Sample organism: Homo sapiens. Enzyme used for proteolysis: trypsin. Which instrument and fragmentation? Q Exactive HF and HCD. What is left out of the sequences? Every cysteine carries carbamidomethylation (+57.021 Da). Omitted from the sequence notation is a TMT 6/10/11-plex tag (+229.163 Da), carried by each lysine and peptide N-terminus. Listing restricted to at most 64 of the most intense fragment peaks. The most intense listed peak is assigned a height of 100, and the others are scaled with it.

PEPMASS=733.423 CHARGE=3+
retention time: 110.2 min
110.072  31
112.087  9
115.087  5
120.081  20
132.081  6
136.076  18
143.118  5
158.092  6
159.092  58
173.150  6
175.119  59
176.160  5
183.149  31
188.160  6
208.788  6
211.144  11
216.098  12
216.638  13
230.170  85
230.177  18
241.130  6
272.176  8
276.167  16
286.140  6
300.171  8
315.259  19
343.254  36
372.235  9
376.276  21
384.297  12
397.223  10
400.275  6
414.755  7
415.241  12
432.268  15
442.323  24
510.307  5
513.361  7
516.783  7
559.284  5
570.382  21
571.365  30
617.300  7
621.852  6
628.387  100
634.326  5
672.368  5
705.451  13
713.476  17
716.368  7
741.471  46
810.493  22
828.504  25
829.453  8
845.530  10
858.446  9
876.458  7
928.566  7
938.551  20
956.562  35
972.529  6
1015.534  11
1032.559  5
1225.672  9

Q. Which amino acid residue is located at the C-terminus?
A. R, that is, arginine.

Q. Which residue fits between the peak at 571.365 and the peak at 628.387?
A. gap=57.022; residue=glycine (G); residue mass=57.021

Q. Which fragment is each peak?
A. 175.119 y_1; 432.268 y_3; 216.638 y_3++; 634.326 y_5; 1032.559 y_8; 516.783 y_8++; 621.852 y_10++; 343.254 b_1; 442.323 b_2; 571.365 b_3; 628.387 b_4; 741.471 b_5; 828.504 b_6; 956.562 b_7; 158.092 y_1-NH3; 415.241 y_3-NH3; 617.300 y_5-NH3; 716.368 y_6-NH3; 829.453 y_7-NH3; 1015.534 y_8-NH3; 1225.672 y_10-NH3; 810.493 b_6-H2O; 938.551 b_7-H2O; 315.259 a_1; 713.476 a_5; 928.566 a_7; 183.149 int. PI-CO; 211.144 int. PI; 216.098 int. SQ; 272.176 int. IW-CO; 286.140 int. VEG; 300.171 int. IW; 397.223 int. PIW; 510.307 int. PIWL; 112.087 immonium R-NH3; 159.092 immonium W; 230.170 tag ion

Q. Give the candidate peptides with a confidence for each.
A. IVEGISQPIWLVSDTRR, 99%

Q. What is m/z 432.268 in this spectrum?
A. What appears at m/z 432.268 is y_3, namely the last 3 residues (TRR), charge 1+.